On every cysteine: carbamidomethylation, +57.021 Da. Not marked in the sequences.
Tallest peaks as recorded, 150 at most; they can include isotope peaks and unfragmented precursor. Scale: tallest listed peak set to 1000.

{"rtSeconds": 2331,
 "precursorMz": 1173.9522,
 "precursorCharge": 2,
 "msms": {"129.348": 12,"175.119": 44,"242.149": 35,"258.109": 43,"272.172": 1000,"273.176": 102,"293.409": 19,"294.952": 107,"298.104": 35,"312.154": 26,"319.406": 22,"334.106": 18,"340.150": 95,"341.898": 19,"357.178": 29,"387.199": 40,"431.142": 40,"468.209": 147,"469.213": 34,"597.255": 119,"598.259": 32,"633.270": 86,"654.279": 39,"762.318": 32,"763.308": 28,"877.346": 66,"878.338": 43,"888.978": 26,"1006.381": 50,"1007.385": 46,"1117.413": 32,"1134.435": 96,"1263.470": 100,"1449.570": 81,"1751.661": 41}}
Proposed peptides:
- (-17.03)-QDLQEGEDWEQEDEDMDPR | 99%
Modifications: cyclisation to pyroglutamate on the N-terminus; Molecular formula: C95H135N25O43S; Calculated monoisotopic mass: 2345.8866 Da; Error: +1.4 ppm
Fragment annotation:
272.172  y2
468.209  b4
597.255  b5
273.176  y2 iso1
1263.470  y10
1134.435  y9
340.150  b3
633.270  y5
1449.570  y11
877.346  y7
1006.381  y8
1007.385  y8 iso1
175.119  y1
258.109  internal QE
387.199  y3
431.142  internal EGED
654.279  b6
242.149  internal LQ
469.213  b4 iso1
1117.413  y9-17
762.318  y6
598.259  b5 iso1
357.178  internal DLQ
312.154  a3

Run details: The sample was sourced from Homo sapiens. Fragmentation was done with HCD.